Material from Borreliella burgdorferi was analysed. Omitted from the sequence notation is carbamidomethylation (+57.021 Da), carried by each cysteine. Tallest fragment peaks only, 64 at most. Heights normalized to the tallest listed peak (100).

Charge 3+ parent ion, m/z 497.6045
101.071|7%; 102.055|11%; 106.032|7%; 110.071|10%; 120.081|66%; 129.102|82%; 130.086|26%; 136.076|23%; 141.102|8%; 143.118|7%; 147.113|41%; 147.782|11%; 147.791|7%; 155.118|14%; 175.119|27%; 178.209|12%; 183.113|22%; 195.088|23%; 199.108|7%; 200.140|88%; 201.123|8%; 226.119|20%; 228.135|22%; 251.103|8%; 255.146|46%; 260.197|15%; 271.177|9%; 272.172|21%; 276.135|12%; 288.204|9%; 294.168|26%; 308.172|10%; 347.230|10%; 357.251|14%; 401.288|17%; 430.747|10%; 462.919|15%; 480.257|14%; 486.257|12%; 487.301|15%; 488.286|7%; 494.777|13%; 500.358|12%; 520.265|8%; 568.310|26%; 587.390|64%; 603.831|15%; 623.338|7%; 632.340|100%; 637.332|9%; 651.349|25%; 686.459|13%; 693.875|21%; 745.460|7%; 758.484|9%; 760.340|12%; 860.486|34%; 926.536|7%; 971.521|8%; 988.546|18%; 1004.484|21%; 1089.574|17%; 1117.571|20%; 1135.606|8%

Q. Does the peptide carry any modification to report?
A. Yes. On the peptide: deamidation on N7.

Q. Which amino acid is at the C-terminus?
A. Lysine, i.e. K.

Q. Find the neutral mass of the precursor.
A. M = (m/z − 1.00728) × 3 = 1489.792 Da.

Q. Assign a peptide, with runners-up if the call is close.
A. NLGAFQN[+0.9840]RLESIK
Confidence in the match: 99%

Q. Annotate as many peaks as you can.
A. 147.113 = y1 | 260.197 = y2 | 347.230 = y3 | 745.460 = y6 | 860.486 = y7 | 430.747 = y7++ | 988.546 = y8 | 494.777 = y8++ | 1135.606 = y9 | 568.310 = y9++ | 603.831 = y10++ | 632.340 = y11++ | 228.135 = b2 | 129.102 = y1-H2O | 130.086 = y1-NH3 | 971.521 = y8-NH3 | 623.338 = y11-H2O++ | 200.140 = a2 | 183.113 = int SI-H2O | 201.123 = int SI | 276.135 = int FQ | 101.071 = imm(Q) | 102.055 = imm(E) | 120.081 = imm(F)